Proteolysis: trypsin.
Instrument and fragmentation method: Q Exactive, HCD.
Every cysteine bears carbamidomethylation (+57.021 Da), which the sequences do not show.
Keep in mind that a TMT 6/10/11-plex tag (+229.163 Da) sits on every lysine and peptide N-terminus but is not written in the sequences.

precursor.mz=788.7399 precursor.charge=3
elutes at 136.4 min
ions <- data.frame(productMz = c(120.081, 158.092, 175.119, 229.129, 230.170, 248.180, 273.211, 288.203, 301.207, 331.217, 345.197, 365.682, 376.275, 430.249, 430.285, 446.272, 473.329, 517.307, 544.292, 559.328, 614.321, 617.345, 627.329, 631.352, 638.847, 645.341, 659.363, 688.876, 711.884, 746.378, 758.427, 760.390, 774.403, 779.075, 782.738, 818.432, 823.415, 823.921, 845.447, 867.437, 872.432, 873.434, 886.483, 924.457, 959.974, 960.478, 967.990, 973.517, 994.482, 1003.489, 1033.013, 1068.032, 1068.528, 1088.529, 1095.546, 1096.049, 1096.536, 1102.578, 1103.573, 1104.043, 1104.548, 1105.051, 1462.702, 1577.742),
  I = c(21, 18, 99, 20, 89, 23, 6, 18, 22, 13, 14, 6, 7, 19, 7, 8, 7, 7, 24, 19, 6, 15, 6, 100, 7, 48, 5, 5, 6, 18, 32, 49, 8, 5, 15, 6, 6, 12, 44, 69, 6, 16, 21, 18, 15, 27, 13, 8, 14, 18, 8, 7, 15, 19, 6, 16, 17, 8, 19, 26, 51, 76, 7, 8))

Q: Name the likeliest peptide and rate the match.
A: AENTLQSFRQDVDNASLAR
P(correct): 99%

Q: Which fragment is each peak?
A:
* 120.081 = imm(F)
* 158.092 = y1-NH3
* 175.119 = y1
* 229.129 = y2-NH3
* 230.170 = cleaved tag
* 273.211 = a1
* 301.207 = b1
* 430.249 = b2
* 446.272 = y4
* 517.307 = y5
* 544.292 = b3
* 614.321 = y6-NH3
* 617.345 = a4
* 627.329 = b4-H2O
* 631.352 = y6
* 638.847 = b9^2
* 645.341 = b4
* 746.378 = y7
* 758.427 = b5
* 760.390 = b11^2
* 782.738 = parent-H2O^3
* 845.447 = y8
* 867.437 = b13^2
* 886.483 = b6
* 924.457 = b14^2
* 959.974 = b15^2
* 960.478 = y9
* 967.990 = y17^2
* 973.517 = b7
* 994.482 = b16-H2O^2
* 1003.489 = b16^2
* 1088.529 = y10
* 1095.546 = b18^2
* 1102.578 = b8-H2O

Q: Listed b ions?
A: b1, b2, b3, b4, b5, b6, b7, b9, b11, b13, b14, b15, b16 and b18.

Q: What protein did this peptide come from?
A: Vimentin (VIM, P08670), residues 199 to 217.

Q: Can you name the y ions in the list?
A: y1, y4, y5, y6, y7, y8, y9, y10 and y17.

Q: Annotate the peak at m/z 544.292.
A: m/z 544.292 is b3: the first 3 residues (AEN), charge 1+.